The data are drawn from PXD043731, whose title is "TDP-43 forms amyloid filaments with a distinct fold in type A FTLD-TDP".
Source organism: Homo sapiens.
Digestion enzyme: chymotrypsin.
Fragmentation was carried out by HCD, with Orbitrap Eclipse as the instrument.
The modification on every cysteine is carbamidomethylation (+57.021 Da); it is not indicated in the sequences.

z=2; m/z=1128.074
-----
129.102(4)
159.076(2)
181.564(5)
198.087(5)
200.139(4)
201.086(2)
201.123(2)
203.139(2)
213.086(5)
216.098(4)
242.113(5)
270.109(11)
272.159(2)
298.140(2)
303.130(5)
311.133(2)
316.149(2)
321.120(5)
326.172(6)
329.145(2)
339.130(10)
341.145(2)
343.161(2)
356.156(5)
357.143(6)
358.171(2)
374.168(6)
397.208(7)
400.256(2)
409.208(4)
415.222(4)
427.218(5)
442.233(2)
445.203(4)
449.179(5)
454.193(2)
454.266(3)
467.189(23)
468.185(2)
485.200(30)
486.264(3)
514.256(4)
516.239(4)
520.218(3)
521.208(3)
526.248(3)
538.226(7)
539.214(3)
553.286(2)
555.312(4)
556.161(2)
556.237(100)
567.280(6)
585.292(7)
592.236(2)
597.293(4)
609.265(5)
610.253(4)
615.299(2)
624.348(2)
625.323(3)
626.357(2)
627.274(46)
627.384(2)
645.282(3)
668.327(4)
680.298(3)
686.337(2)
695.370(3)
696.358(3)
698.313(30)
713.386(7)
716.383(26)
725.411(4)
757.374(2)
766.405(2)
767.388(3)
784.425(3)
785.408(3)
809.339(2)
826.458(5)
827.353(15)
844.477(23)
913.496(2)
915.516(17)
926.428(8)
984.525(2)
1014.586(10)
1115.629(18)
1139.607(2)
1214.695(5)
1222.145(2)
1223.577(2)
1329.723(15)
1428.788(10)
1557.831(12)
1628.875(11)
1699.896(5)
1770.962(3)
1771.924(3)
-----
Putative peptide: [Gln->pyro-Glu]-QASSQAAAEVDVTVAKPDLTSAL
ID confidence: secure
Calculated mass: 2254.1329 Da | Explained intensity: 79% | Backbone bonds with an ion: 15 of 22 | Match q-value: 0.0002 | Protein: Alpha-internexin (INA, Q16352) | Species: Homo sapiens | Precursor neutral mass: 2254.133 Da
Fragment assignments: 203.139 -> y2; 716.383 -> y7; 844.477 -> y8; 915.516 -> y9; 1014.586 -> y10; 1115.629 -> y11; 1214.695 -> y12; 1329.723 -> y13; 1428.788 -> y14; 1557.831 -> y15; 1628.875 -> y16; 1699.896 -> y17; 1770.962 -> y18; 270.109 -> b3; 357.143 -> b4; 485.200 -> b5; 556.237 -> b6; 627.274 -> b7; 698.313 -> b8; 827.353 -> b9; 926.428 -> b10; 272.159 -> y3-H2O; 826.458 -> y8-H2O; 984.525 -> y20-H2O++; 339.130 -> b4-H2O; 467.189 -> b5-H2O; 538.226 -> b6-H2O; 539.214 -> b6-NH3; 609.265 -> b7-H2O; 610.253 -> b7-NH3; 680.298 -> b8-H2O; 809.339 -> b9-H2O; 242.113 -> a3; 329.145 -> a4; 159.076 -> internal AS; 198.087 -> internal SQ-H2O; 200.139 -> internal AK; 201.086 -> internal AE; 201.123 -> internal VT; 213.086 -> internal PD; 216.098 -> internal SQ; 298.140 -> internal DVT-H2O; 303.130 -> internal SSQ; 316.149 -> internal DVT; 326.172 -> internal PDL; 343.161 -> internal AAAE; 358.171 -> internal SQAA; 374.168 -> internal ASSQ; 400.256 -> internal TVAK; 415.222 -> internal VDVT; 427.218 -> internal PDLT; 454.266 -> internal KPDL; 585.292 -> internal PDLTSA